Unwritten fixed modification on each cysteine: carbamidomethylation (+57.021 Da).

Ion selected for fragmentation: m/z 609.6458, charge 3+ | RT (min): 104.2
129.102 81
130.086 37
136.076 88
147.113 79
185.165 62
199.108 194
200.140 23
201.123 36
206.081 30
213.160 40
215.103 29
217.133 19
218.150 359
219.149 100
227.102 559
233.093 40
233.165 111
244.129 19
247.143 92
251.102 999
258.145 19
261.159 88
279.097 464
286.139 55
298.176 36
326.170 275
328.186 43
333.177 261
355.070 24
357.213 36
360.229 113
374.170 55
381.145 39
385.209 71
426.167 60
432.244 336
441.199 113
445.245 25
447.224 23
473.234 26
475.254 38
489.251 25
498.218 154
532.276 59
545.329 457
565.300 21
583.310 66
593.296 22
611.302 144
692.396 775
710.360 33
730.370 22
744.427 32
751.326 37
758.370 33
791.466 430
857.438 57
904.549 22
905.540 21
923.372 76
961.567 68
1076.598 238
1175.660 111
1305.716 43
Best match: DYFPEVN(+0.98)GIVFLVDAK, 99%
Modifications: deamidation on N7
Formula: C87H127N17O26
Calculated monoisotopic mass: 1825.9138 Da
Mass error: +1.0 ppm
Explained intensity: 91%
Bonds covered: 13 of 15
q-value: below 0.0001
Protein match: Small COPII coat GTPase SAR1 (SMACR_06445, A0A8S8ZFW0)
Protein positions: 83-98
Protein's organism: Sordaria macrospora
Stretches of unproven order: D1-Y2, P4-E5
Annotated peaks: y(1) (147.113), y(2) (218.150), y(3) (333.177), y(4) (432.244), y(5) (545.329), y(6) (692.396), y(7) (791.466), y(8) (904.549), y(9) (961.567), y(10) (1076.598), y(11) (1175.660), b(2) (279.097), b(3) (426.167), b(6) (751.326), b(8) (923.372), y(1)-H2O (129.102), y(1)-NH3 (130.086), y(2)-H2O (200.140), y(2)-NH3 (201.123), a(2) (251.102), int IV-CO (185.165), int PE-CO (199.108), int IV (213.160), int VN(+0.98) (215.103), int VF-CO (219.149), int PE (227.102), int FL-CO (233.165), int VF (247.143), int FL (261.159), int N(+0.98)GI (286.139), int PEV (326.170), int LVD (328.186), int IVF (360.229), int FPE (374.170), int VN(+0.98)GI (385.209), int PEVN(+0.98) (441.199), int FLVD (475.254), int PEVN(+0.98)G (498.218), int PEVN(+0.98)GI (611.302), immonium Y (136.076)

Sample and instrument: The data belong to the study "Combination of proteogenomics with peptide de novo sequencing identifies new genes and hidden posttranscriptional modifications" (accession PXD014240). Sample organism: Sordaria macrospora. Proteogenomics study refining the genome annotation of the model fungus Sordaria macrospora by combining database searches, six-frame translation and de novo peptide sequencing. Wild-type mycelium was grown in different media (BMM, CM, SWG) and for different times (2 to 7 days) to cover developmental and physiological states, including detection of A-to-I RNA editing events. Sample details: strain: R19027 (wild type); genotype: wild type; genome: PRJNA391581; material: mycelium; time: 7 days; medium: BMM liquid medium; method: trypsin digestion, pH 8. Protease used: trypsin.